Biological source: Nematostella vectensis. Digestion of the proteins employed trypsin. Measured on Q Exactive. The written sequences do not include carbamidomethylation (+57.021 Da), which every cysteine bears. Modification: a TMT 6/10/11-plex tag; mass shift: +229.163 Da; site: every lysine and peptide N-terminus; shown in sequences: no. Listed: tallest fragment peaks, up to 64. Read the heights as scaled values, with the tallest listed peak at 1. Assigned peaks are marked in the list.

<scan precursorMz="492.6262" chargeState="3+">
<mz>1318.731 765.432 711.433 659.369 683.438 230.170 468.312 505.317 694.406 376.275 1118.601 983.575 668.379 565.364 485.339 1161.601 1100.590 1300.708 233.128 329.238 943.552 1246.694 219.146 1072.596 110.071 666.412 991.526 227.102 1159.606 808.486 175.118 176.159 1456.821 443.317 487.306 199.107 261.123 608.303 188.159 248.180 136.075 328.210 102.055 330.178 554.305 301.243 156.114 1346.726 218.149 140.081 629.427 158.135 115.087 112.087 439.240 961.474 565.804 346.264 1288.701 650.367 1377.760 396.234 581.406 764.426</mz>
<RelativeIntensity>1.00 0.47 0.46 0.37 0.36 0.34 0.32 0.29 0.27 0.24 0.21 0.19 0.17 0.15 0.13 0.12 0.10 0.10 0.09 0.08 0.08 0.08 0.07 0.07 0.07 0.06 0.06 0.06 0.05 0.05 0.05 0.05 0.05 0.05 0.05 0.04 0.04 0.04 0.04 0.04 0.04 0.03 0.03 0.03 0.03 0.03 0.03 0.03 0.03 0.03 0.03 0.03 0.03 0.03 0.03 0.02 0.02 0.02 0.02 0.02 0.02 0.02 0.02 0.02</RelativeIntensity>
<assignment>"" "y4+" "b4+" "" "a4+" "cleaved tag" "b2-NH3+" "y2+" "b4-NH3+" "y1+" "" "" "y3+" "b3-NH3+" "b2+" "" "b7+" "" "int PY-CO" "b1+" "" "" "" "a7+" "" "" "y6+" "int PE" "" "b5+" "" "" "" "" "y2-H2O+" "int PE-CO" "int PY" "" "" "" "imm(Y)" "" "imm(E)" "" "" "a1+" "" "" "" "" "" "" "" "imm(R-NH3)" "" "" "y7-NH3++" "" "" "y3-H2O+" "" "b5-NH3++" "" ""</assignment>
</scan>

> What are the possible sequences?
VRPEPYEK (0.99)

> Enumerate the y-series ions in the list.
y1, y2, y3, y4 and y6.

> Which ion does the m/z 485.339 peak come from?
Peak at m/z 485.339, assigned b2+: the first 2 residues (VR), charge 1+.

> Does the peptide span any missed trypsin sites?
None were missed.

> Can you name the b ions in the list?
b1, b2, b4, b5 and b7.